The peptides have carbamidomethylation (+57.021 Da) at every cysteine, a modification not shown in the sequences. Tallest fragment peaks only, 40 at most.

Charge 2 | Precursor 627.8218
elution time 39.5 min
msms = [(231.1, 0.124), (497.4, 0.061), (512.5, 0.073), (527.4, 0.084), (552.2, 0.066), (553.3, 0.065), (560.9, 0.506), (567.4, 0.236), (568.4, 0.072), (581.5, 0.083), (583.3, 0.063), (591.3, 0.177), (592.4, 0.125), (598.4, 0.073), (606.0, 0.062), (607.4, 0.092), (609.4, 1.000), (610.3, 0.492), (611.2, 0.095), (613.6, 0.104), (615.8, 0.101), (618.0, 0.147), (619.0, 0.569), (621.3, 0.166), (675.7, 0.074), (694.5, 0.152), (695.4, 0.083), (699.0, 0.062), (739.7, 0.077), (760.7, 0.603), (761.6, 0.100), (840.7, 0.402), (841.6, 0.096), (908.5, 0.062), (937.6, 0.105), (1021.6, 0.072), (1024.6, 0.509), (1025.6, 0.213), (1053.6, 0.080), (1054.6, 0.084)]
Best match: TESGWSFLLSK [99%]
Modified residues: none
Molecular formula: C58H87N13O18
Monoisotopic mass: 1253.6292 Da
Error: -0.1 ppm
Bond coverage: 6 of 10
Organism: Equus caballus
Measured neutral mass: 1253.629 Da
Stretches of unproven order: T1-E2, G4-W5, F7-L8, S10-K11
Peak annotations: 231.1 (b2); 607.4 (y5); 619.0 (prec-H2O^2); 694.5 (y6); 695.4 (y6 M+1); 908.5 (b8); 937.6 (y8); 1021.6 (b9); 1024.6 (y9); 1025.6 (y9 M+1)

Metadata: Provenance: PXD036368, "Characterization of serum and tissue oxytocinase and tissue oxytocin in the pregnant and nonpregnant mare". Organism of origin: Equus caballus. Cleavage enzyme: trypsin. Instrument used: Orbitrap Fusion. Fragment masses are of low resolution, good to about 0.5 m/z.